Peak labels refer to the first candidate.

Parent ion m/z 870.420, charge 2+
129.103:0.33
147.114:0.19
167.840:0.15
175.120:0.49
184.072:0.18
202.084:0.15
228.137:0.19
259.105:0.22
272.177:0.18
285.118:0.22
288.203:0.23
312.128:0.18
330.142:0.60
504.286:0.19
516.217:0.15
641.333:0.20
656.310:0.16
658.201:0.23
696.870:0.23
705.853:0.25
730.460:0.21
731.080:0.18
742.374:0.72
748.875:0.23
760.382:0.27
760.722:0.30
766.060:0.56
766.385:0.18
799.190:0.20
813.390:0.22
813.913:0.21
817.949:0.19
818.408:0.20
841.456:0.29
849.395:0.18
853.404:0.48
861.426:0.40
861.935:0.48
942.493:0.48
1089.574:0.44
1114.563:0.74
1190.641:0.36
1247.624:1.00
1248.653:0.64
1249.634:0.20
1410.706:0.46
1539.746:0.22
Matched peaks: 175.120: y1+ +R; 504.286: y4+ +DIT; 641.333: y5+ +H; 742.374: y6+ +T; 841.456: y7+ +V; 942.493: y8+ +T; 1089.574: y9+ +F; 1247.624: y11+ +GT; 1410.706: y12+ +Y; 705.853: y12++; 813.390: y15++ +SGA; 202.084: b2+ +[Carbamidomethyl]-GS; 259.105: b3+ +G; 330.142: b4+ +A; 184.072: b2-H2O+; 312.128: b4-H2O+; 861.426: precursor-H2O++; 861.935: precursor-H2O++ 13C
Peptide: [Carbamidomethyl]-GSGAYGTFTVTHDITR
Probability: 0.85
Also possible: none of these - 0.15
Monoisotopic mass: 1738.8275 Da
Backbone bonds with an ion: 12 of 15
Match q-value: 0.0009
Order taken from the database: G6-T7, D13-T15

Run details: Proteins were digested with trypsin. The mass spectrometer used was LTQ Orbitrap Elite, with HCD as the fragmentation method.